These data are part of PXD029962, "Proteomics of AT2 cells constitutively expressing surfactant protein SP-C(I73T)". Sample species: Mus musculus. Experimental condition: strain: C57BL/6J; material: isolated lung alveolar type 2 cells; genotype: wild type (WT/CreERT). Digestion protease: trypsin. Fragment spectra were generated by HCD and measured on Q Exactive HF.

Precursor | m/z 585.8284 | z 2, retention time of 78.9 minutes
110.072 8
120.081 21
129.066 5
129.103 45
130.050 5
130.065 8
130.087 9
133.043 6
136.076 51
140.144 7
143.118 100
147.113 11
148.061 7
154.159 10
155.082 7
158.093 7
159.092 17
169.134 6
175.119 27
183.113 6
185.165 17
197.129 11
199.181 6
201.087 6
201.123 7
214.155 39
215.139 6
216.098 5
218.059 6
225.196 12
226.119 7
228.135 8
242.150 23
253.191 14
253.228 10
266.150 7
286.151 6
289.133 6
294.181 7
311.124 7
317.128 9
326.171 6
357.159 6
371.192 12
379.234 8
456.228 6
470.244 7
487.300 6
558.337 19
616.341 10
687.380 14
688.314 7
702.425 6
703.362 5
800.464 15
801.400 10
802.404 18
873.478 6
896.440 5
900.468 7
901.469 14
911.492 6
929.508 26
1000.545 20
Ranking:
- [Carbamidomethyl]-LAELEAALQR (80%)
- none of these (20%)
Measured neutral mass: 1169.642 Da
Fragment ions: y1 175.119, y4 487.300, y5 558.337, y6 687.380, y7 800.464, y8 929.508, y9 1000.545, b2 242.150, b3 371.192, y1-NH3 158.093, y2-NH3 286.151, y8-H2O 911.492, a1 143.118, a2 214.155